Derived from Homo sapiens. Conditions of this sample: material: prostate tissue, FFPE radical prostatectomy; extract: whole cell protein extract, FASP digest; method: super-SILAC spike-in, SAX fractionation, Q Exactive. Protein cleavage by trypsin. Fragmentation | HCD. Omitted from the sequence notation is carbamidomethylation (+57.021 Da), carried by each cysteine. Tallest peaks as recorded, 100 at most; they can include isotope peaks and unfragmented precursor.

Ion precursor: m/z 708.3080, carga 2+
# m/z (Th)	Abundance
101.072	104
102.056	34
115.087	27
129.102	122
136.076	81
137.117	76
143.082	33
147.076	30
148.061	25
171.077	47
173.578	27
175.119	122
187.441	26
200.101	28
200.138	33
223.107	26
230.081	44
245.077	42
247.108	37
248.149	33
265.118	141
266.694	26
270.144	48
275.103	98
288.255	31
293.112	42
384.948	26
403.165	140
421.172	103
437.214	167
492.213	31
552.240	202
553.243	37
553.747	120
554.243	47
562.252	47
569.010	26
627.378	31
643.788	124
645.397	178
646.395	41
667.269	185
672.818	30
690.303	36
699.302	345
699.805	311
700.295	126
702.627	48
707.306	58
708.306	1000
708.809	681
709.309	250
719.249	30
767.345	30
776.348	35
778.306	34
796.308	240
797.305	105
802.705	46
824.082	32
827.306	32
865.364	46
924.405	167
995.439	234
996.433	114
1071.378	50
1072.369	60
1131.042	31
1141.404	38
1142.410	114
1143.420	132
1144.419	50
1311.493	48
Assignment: EYQAKEN(deam)DFDR (confident, 99%)
Molecular formula: C60H86N16O24 | Monoisotopic mass: 1414.6001 Da | Error: +1.0 ppm | Bonds covered: 9 of 10 | Residues whose order the peaks leave open: F9-D10
Fragment ions:
immonium Q	101.072
a1	102.056
immonium Y	136.076
y1	175.119
int(QA)	200.101
int(AK)	200.138
int(EN(deam))	245.077
a2	265.118
b2-H2O	275.103
b2	293.112
b3-H2O	403.165
b3	421.172
y3	437.214
b4	492.213
y4	552.240
y4 isotope	553.243
y9-NH3^2	553.747
y9^2	562.252
y10^2	643.788
y5	667.269
precursor-H2O^2	699.302
precursor-H2O^2 isotope	699.805
precursor^2	708.306
precursor^2 isotope	708.809
precursor^2 2nd isotope	709.309
y6-H2O	778.306
y6	796.308
y6 isotope	797.305
y7	924.405
y8	995.439